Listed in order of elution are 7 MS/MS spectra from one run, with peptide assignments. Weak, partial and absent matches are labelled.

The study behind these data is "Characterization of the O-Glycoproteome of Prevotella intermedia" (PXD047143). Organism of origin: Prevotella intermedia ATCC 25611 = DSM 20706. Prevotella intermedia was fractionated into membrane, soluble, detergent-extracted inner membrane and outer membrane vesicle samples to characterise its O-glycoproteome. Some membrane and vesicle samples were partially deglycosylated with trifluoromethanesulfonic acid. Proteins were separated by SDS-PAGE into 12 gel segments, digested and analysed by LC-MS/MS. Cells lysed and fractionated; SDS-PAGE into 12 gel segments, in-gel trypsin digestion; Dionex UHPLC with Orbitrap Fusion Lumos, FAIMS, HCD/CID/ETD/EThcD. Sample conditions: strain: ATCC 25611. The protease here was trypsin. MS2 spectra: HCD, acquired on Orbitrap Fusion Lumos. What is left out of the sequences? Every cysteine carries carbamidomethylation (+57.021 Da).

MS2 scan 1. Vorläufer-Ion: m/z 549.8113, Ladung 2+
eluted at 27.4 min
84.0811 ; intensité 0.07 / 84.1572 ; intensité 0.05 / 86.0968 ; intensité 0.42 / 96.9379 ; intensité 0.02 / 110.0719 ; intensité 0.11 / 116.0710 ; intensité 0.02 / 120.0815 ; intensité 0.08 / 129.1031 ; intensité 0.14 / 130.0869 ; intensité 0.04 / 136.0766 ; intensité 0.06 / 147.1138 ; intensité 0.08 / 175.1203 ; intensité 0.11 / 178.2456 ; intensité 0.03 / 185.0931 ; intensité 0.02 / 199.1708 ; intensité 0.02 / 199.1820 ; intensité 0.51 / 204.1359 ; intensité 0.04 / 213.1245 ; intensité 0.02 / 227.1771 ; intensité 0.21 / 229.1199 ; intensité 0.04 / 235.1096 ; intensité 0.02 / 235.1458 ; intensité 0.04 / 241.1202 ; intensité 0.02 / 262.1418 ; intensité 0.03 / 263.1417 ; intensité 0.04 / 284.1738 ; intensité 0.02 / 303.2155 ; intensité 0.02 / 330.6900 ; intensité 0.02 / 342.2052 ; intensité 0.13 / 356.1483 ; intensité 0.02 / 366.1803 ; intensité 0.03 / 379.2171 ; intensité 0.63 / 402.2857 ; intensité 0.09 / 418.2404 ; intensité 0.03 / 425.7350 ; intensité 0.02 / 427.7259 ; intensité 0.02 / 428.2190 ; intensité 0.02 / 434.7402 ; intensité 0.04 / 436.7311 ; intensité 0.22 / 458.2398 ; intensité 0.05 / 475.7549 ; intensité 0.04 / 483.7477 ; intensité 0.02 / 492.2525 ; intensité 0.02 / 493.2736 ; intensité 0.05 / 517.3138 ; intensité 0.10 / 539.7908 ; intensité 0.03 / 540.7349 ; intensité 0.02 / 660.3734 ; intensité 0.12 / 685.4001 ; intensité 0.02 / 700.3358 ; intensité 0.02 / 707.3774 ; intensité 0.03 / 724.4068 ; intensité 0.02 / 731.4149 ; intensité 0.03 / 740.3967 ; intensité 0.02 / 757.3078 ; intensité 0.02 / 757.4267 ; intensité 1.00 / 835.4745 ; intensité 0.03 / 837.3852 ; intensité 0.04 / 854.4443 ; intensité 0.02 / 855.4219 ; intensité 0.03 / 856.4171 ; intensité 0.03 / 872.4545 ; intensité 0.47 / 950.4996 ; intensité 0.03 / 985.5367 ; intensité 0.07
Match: LLDPE(+14.02)DVKR
Est. probability: 90%
Competing matches: nothing close
Matched intensity: 75%; Bond coverage: 8 of 8; Stretches of unproven order: none
Identified fragments:
* 175.1203 = y1
* 303.2155 = y2
* 402.2857 = y3
* 517.3138 = y4
* 660.3734 = y5
* 330.6900 = y5²⁺
* 757.4267 = y6
* 379.2171 = y6²⁺
* 872.4545 = y7
* 436.7311 = y7²⁺
* 985.5367 = y8
* 493.2736 = y8²⁺
* 227.1771 = b2
* 342.2052 = b3
* 740.3967 = y6-NH3
* 854.4443 = y7-H2O
* 855.4219 = y7-NH3
* 427.7259 = y7-H2O²⁺
* 428.2190 = y7-NH3²⁺
* 199.1820 = a2
* 213.1245 = int(PE(+14.02)-CO)
* 229.1199 = int(LD)
* 241.1202 = int(PE(+14.02))
* 356.1483 = int(DPE(+14.02))
* 84.0811 = immonium K-NH3
* 86.0968 = immonium L/I

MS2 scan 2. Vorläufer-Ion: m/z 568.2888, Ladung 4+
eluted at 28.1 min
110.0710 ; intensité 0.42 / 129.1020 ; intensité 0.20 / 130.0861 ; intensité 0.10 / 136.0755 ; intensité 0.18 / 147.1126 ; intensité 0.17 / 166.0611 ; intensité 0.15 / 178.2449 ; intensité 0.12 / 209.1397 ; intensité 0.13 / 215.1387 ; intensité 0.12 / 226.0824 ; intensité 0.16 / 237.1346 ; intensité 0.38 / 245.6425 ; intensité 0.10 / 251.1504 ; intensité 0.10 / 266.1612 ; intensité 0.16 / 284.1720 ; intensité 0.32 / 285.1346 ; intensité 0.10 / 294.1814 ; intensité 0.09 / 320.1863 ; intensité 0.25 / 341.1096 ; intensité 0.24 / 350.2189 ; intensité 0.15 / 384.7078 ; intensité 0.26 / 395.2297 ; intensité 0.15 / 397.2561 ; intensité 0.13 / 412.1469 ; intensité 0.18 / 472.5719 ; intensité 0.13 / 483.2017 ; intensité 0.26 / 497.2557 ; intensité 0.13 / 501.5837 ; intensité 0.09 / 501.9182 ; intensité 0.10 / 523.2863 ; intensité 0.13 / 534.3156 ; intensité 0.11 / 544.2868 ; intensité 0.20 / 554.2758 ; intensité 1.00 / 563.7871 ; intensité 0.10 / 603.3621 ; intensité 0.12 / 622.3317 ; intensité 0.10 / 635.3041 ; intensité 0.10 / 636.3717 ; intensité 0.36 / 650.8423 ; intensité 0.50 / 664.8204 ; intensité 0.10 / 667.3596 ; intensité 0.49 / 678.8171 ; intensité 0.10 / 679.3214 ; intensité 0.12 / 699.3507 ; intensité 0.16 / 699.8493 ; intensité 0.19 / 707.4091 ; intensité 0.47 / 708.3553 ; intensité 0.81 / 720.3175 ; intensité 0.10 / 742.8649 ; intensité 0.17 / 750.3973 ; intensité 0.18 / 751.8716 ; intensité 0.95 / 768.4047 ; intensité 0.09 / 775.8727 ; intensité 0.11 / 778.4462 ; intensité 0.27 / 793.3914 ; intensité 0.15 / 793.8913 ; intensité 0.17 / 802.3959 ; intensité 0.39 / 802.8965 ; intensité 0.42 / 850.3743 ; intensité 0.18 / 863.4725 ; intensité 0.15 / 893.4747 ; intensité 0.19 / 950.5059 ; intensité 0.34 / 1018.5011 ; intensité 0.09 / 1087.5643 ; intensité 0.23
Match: VHLM(+15.99)GLTSN(+0.98)GGVHSSLEHLHK
Est. probability: 99%
Competing matches: nothing close
Matched intensity: 70%; Bond coverage: 16 of 20; Stretches of unproven order: V1-H2, G11-V12, S15-E17
Identified fragments:
* 147.1126 = y1
* 284.1720 = y2
* 397.2561 = y3
* 534.3156 = y4
* 863.4725 = y7
* 950.5059 = y8
* 1087.5643 = y9
* 544.2868 = y9²⁺
* 622.3317 = y11²⁺
* 650.8423 = y12²⁺
* 708.3553 = y13²⁺
* 472.5719 = y13³⁺
* 751.8716 = y14²⁺
* 501.5837 = y14³⁺
* 802.3959 = y15²⁺
* 237.1346 = b2
* 350.2189 = b3
* 497.2557 = b4
* 554.2758 = b5
* 667.3596 = b6
* 768.4047 = b7
* 384.7078 = b7²⁺
* 129.1020 = y1-H2O
* 130.0861 = y1-NH3
* 266.1612 = y2-H2O
* 699.3507 = y13-H2O²⁺
* 699.8493 = y13-NH3²⁺
* 742.8649 = y14-H2O²⁺
* 793.3914 = y15-H2O²⁺
* 603.3621 = b6-CH4SO
* 750.3973 = b7-H2O
* 209.1397 = a2
* 563.7871 = prec-H2O⁴⁺
* 215.1387 = int(LT)
* 251.1504 = int(HL)
* 110.0710 = immonium H
* 501.9182 = y14³⁺ isotope
* 793.8913 = y15-H2O²⁺ isotope
* 802.8965 = y15²⁺ isotope

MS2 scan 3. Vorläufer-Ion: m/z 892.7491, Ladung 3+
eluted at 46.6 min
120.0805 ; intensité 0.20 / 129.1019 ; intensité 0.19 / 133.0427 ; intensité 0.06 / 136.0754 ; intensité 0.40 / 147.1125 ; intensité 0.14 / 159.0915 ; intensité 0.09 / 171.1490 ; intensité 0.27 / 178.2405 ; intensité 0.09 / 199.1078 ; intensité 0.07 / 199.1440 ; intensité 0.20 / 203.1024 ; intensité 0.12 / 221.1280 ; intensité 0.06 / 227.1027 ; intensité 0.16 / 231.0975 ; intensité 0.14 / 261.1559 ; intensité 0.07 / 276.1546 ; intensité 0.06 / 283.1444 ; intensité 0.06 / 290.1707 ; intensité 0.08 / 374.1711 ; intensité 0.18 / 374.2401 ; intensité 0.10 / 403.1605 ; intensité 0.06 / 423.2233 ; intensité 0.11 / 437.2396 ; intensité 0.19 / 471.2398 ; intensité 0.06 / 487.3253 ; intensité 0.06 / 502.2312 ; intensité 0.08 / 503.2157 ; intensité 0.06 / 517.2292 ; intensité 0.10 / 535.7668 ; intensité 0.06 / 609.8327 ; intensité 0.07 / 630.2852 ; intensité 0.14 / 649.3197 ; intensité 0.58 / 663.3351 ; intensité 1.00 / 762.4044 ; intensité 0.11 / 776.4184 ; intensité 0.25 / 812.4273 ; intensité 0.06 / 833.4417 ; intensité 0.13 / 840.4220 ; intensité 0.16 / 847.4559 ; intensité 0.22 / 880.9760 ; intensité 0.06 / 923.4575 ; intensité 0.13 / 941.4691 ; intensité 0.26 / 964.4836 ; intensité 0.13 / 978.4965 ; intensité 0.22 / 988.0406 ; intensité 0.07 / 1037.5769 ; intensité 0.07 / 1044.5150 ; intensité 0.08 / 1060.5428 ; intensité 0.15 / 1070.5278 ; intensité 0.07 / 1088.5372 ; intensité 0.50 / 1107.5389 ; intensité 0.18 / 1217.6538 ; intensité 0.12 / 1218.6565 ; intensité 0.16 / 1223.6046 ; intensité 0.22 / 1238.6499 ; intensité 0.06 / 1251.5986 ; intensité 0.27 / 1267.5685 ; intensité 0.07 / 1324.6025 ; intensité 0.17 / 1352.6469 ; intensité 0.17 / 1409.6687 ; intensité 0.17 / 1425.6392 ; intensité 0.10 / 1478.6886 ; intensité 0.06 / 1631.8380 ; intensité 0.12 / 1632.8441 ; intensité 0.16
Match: TEENRPLTFYTGCEMALPEFE(+14.02)K
Est. probability: 45%
Competing matches: TEENRPLTFYTGCEMALPE(+14.02)FEK, 25%; TEENRPLTFYTGCE(+14.02)MALPEFEK, 15%
Identified fragments, taking the likeliest candidate:
* 147.1125 = y1
* 290.1707 = y2
* 437.2396 = y3
* 663.3351 = y5
* 776.4184 = y6
* 847.4559 = y7
* 978.4965 = y8
* 1107.5389 = y9
* 1267.5685 = y10
* 1324.6025 = y11
* 1425.6392 = y12
* 231.0975 = b2
* 630.2852 = b5
* 840.4220 = b7
* 941.4691 = b8
* 471.2398 = b8²⁺
* 1088.5372 = b9
* 1251.5986 = b10
* 1352.6469 = b11
* 1409.6687 = b12
* 129.1019 = y1-H2O
* 923.4575 = b8-H2O
* 1070.5278 = b9-H2O
* 535.7668 = b9-H2O²⁺
* 203.1024 = a2
* 812.4273 = a7
* 1060.5428 = a9
* 1223.6046 = a10
* 199.1078 = int(PE-CO)
* 227.1027 = int(PE)
* 374.1711 = int(PEF)
* 517.2292 = int(PEFE(+14.02))
* 120.0805 = immonium F
* 133.0427 = immonium C(cam)
* 136.0754 = immonium Y

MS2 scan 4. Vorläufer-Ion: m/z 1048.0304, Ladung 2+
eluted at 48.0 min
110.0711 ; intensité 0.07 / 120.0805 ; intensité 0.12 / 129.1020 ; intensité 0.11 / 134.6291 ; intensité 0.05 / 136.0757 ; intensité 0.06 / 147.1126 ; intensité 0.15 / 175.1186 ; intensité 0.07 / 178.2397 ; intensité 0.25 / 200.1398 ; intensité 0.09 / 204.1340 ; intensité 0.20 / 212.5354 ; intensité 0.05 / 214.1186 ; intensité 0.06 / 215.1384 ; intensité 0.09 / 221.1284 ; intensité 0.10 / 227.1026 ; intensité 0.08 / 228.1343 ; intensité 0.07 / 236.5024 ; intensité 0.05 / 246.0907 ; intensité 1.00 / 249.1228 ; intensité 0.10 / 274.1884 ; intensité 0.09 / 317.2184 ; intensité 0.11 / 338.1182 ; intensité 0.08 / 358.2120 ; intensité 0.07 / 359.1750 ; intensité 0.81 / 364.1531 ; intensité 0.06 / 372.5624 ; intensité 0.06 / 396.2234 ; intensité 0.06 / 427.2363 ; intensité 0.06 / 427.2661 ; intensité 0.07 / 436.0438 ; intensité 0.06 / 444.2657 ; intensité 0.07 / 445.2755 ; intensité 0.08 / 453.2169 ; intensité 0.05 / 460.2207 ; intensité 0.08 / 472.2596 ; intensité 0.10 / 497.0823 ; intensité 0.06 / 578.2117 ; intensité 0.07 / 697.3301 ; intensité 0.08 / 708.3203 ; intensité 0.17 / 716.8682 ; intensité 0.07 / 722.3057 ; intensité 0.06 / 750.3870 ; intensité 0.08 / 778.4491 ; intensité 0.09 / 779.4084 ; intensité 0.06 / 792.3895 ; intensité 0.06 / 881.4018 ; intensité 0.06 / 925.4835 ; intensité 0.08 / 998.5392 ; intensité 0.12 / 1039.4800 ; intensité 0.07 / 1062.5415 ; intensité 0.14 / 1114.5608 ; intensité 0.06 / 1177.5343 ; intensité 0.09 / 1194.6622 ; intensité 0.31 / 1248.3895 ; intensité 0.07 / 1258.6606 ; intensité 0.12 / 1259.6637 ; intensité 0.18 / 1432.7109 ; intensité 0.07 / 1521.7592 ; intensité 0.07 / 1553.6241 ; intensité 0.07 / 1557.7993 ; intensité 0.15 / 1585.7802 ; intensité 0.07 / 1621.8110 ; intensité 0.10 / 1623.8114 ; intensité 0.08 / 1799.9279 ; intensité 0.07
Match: MNLITFDPVHM(+15.99)GYIQLGK at M+2
Est. probability: 99%
Competing matches: nothing close
Matched intensity: 63%; Bond coverage: 11 of 17; Stretches of unproven order: M1-N2, T5-D7, P8-V9, G12-I14
Identified fragments:
* 147.1126 = y1
* 204.1340 = y2
* 317.2184 = y3
* 445.2755 = y4
* 778.4491 = y7
* 925.4835 = y8
* 1062.5415 = y9
* 1258.6606 = y11
* 1621.8110 = y14
* 246.0907 = b2
* 359.1750 = b3
* 472.2596 = b4
* 129.1020 = y1-H2O
* 427.2661 = y4-H2O
* 998.5392 = y9-CH4SO
* 1194.6622 = y11-CH4SO
* 1557.7993 = y14-CH4SO
* 444.2657 = a4
* 200.1398 = int(NL-CO)
* 215.1384 = int(IT)
* 221.1284 = int(TF-CO)
* 228.1343 = int(NL)
* 249.1228 = int(TF)
* 364.1531 = int(TFD)
* 110.0711 = immonium H
* 120.0805 = immonium F
* 136.0757 = immonium Y
* 1259.6637 = y11 isotope

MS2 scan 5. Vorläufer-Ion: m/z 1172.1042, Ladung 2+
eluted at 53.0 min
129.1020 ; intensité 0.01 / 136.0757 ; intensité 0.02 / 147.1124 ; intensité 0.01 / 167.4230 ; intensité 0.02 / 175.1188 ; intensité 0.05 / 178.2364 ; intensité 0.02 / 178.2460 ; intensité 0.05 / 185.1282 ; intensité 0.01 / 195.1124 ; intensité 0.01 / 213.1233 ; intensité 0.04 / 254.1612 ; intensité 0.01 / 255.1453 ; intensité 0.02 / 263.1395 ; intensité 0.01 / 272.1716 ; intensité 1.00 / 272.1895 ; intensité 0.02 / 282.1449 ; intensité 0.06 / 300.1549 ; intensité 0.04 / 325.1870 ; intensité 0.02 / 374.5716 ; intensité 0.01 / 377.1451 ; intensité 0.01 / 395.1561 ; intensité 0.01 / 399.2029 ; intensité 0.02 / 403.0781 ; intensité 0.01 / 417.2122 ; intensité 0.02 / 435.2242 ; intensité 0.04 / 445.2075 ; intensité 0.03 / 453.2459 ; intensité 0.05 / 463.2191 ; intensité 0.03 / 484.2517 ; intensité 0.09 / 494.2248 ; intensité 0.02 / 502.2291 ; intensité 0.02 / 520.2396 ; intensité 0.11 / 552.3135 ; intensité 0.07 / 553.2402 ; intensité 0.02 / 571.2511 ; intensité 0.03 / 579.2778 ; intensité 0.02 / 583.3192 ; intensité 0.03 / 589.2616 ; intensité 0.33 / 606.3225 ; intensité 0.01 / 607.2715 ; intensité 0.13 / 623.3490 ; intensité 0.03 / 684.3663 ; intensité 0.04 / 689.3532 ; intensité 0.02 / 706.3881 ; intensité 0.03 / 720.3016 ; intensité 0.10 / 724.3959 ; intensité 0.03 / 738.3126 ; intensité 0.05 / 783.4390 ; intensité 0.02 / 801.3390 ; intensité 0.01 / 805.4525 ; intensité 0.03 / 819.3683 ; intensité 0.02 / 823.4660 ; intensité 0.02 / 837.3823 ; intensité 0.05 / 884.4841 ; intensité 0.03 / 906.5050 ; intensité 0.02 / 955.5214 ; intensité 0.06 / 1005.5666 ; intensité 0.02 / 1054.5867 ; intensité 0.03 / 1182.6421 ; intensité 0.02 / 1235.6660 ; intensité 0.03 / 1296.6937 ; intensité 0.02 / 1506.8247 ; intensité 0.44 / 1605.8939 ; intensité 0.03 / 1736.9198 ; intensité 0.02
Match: (+26.02)-VSSYGSMVPLNQVATVTVPDPR
Est. probability: 90%
Competing matches: nothing close
Matched intensity: 86%; Bond coverage: 18 of 21; Stretches of unproven order: V1-S2, P9-L10, P19-D20
Identified fragments:
* 175.1188 = y1
* 272.1716 = y2
* 484.2517 = y4
* 583.3192 = y5
* 684.3663 = y6
* 783.4390 = y7
* 884.4841 = y8
* 955.5214 = y9
* 1054.5867 = y10
* 1182.6421 = y11
* 1296.6937 = y12
* 1506.8247 = y14
* 1605.8939 = y15
* 1736.9198 = y16
* 213.1233 = b2
* 300.1549 = b3
* 463.2191 = b4
* 520.2396 = b5
* 607.2715 = b6
* 738.3126 = b7
* 837.3823 = b8
* 254.1612 = y2-H2O
* 255.1453 = y2-NH3
* 195.1124 = b2-H2O
* 282.1449 = b3-H2O
* 445.2075 = b4-H2O
* 502.2291 = b5-H2O
* 589.2616 = b6-H2O
* 720.3016 = b7-H2O
* 819.3683 = b8-H2O
* 185.1282 = a2
* 435.2242 = a4
* 579.2778 = a6
* 325.1870 = int(PLN)
* 395.1561 = int(SSYG)
* 453.2459 = int(PLNQ)
* 552.3135 = int(PLNQV)
* 623.3490 = int(PLNQVA)
* 136.0757 = immonium Y

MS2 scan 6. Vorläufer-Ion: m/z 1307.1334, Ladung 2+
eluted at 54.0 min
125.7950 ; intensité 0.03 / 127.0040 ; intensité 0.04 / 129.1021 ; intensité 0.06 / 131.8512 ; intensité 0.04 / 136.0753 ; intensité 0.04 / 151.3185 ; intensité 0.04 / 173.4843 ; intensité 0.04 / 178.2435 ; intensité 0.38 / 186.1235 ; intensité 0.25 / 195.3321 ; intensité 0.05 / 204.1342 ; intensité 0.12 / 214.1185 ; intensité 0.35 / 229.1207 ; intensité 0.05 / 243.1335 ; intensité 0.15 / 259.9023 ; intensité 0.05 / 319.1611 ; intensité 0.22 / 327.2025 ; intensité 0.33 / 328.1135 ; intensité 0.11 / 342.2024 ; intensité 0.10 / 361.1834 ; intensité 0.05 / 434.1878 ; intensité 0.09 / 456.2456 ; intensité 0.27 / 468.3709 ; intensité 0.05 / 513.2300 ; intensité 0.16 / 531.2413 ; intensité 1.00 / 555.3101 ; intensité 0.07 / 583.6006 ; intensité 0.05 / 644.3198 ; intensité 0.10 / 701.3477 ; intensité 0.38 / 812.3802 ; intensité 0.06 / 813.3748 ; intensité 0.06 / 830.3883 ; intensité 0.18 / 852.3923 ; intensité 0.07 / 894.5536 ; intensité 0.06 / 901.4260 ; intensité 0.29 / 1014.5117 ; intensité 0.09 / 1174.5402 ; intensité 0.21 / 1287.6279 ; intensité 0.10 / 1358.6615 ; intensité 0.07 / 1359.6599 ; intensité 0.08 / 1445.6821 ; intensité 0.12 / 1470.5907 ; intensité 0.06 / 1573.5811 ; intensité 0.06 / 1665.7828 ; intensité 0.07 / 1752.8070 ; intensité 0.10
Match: NVLEVGTFSGYSAICIAEGLPDDGK at M+1
Est. probability: 99%
Competing matches: nothing close
Matched intensity: 82%; Bond coverage: 19 of 24; Stretches of unproven order: N1-V2, G6-F8, G10-Y11, G24-K25
Identified fragments:
* 204.1342 = y2
* 319.1611 = y3
* 434.1878 = y4
* 531.2413 = y5
* 644.3198 = y6
* 701.3477 = y7
* 830.3883 = y8
* 901.4260 = y9
* 1014.5117 = y10
* 1174.5402 = y11
* 1287.6279 = y12
* 1358.6615 = y13
* 1445.6821 = y14
* 1665.7828 = y16
* 1752.8070 = y17
* 214.1185 = b2
* 327.2025 = b3
* 456.2456 = b4
* 555.3101 = b5
* 129.1021 = y1-H2O
* 513.2300 = y5-H2O
* 812.3802 = y8-H2O
* 186.1235 = a2
* 243.1335 = int(LE)
* 328.1135 = int(PDD)
* 342.2024 = int(VLE)
* 136.0753 = immonium Y
* 1359.6599 = y13 isotope

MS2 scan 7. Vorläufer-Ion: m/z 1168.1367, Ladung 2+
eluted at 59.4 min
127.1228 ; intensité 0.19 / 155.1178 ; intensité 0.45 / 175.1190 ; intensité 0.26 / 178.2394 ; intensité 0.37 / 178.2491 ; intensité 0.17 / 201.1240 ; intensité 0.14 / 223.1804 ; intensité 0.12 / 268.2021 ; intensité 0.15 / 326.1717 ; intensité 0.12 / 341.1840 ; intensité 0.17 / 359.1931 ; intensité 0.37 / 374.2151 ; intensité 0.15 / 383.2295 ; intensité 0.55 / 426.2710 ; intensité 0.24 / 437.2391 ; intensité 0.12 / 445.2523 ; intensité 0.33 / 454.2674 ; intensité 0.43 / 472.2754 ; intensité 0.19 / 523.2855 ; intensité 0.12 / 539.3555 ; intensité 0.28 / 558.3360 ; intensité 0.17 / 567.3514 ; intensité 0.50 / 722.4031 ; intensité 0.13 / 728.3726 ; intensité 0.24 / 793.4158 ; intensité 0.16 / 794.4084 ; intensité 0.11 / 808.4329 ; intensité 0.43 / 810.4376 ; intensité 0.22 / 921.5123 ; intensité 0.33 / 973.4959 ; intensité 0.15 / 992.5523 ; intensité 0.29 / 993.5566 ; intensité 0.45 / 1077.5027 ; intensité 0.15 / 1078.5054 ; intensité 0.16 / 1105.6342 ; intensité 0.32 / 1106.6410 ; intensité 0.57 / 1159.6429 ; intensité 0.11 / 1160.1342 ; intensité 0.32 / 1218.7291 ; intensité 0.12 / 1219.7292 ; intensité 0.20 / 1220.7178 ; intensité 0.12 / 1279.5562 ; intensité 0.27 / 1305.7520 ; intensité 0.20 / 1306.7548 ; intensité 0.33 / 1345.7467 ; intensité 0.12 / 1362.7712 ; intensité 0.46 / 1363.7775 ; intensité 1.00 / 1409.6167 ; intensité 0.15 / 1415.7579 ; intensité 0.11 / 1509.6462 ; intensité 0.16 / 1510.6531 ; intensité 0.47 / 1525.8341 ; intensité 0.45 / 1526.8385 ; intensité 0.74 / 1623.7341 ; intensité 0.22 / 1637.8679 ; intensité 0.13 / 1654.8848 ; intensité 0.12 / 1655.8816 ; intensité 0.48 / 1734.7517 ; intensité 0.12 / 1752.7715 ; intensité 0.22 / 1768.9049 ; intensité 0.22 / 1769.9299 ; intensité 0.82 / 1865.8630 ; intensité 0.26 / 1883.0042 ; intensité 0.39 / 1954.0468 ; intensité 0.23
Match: (+26.02)-KLDAINEYGSILALSYIAAQR
Est. probability: 85%
Competing matches: nothing close
Matched intensity: 47%; Bond coverage: 18 of 20; Stretches of unproven order: S15-Y16, A19-Q20
Identified fragments:
* 175.1190 = y1
* 374.2151 = y3
* 445.2523 = y4
* 558.3360 = y5
* 808.4329 = y7
* 921.5123 = y8
* 992.5523 = y9
* 1105.6342 = y10
* 1218.7291 = y11
* 1305.7520 = y12
* 1362.7712 = y13
* 1525.8341 = y14
* 1654.8848 = y15
* 1768.9049 = y16
* 155.1178 = b1
* 268.2021 = b2
* 383.2295 = b3
* 454.2674 = b4
* 567.3514 = b5
* 810.4376 = b7
* 973.4959 = b8
* 1345.7467 = y13-NH3
* 1637.8679 = y15-NH3
* 437.2391 = b4-NH3
* 793.4158 = b7-NH3
* 127.1228 = a1
* 426.2710 = a4
* 539.3555 = a5
* 201.1240 = int(SI)
* 1526.8385 = y14 isotope